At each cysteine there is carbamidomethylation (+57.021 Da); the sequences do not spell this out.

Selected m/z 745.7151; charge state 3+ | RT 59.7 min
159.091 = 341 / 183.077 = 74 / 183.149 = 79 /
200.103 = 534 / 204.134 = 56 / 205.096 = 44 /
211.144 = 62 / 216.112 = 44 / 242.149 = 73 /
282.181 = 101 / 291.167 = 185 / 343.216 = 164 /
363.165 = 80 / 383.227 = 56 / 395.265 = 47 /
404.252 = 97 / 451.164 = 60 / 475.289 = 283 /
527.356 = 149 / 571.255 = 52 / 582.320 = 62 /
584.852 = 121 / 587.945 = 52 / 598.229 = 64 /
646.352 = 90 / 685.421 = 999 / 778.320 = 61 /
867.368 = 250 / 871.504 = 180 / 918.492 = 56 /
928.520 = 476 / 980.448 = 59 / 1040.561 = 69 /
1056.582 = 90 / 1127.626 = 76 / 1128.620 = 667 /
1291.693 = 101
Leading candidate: MGFDFPTAIQAQGWPIALSGK, 99%
Molecular formula: C104H155N25O28S
Calculated monoisotopic mass: 2234.1194 Da
Bond coverage: 13 of 20
Precursor neutral mass: 2234.123 Da
Residues the ladder does not order: M1-D4, P6-A8, P15-I16, G20-K21
Assigned peaks:
159.091 imm. W
183.149 int PI-CO
200.103 int QA
204.134 y2
205.096 int GF
211.144 int PI
242.149 int IQ
282.181 int PIA
291.167 y3
343.216 y7++
383.227 int PTAI
395.265 int PIAL
404.252 y4
451.164 b4
475.289 y5
582.320 int PTAIQA
598.229 b5
685.421 y7
778.320 b7-H2O
867.368 b8
871.504 y8
928.520 y9
980.448 b9
1056.582 y10
1127.626 y11

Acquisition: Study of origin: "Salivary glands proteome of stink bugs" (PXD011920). Conditions of this sample: material: salivary glands (mature females); extract: soluble protein, trypsin digest. Enzyme used for proteolysis: trypsin. Source instrument: Q Exactive Plus.